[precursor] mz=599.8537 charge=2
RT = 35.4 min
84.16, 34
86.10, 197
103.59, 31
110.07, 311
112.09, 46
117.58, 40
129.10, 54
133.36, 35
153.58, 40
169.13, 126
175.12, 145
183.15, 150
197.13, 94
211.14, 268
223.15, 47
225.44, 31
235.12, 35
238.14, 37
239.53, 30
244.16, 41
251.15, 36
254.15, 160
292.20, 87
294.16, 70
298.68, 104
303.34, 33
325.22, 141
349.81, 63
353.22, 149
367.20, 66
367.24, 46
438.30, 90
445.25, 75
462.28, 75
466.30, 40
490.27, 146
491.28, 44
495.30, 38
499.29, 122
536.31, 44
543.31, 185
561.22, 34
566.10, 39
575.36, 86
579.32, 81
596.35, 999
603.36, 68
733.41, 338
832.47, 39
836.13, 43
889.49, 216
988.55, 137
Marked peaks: 175.12 [y1] | 499.29 [y4] | 596.35 [y5] | 298.68 [y5^2] | 733.41 [y6] | 367.20 [y6^2] | 832.47 [y7] | 889.49 [y8] | 445.25 [y8^2] | 543.31 [y10^2] | 211.14 [b2] | 466.30 [b5] | 603.36 [b6] | 579.32 [y5-NH3] | 292.20 [b3-H2O] | 183.15 [a2] | 438.30 [a5] | 575.36 [a6] | 169.13 [int. PV-CO] | 197.13 [int. PV] | 235.12 [int. HP] | 254.15 [int. PVG] | 294.16 [int. GVH] | 353.22 [int. PVGV] | 490.27 [int. PVGVH] | 86.10 [L/I immonium] | 110.07 [H immonium] | 112.09 [R-NH3 immonium]
Interpretation: LPVGVHPPLNR
Assignment confidence: confident, 99%
Close rivals: -
Modified residues: none
Calculated mass: 1197.6982 Da
Error: -4.5 ppm
Intensity explained: 79%
Backbone bonds with an ion: 8 of 10
Source protein: Putative Ferredoxin reductase (NITMOv2_4316, A0A0K2GJ76)

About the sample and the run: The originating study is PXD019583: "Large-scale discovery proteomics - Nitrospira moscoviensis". The sample originates from Nitrospira moscoviensis. Sample conditions: run type: fraction series; strain: M-1; genome: NZ_CP011801.1; material: cells; medium: NOB mineral salts medium with nitrite; setting: membrane bioreactor, steady state; extract: soluble protein fraction, high pH reversed-phase fractionated; fraction: high pH fraction 6. The enzyme used for digestion was trypsin. The mass spectrometer was Q Exactive.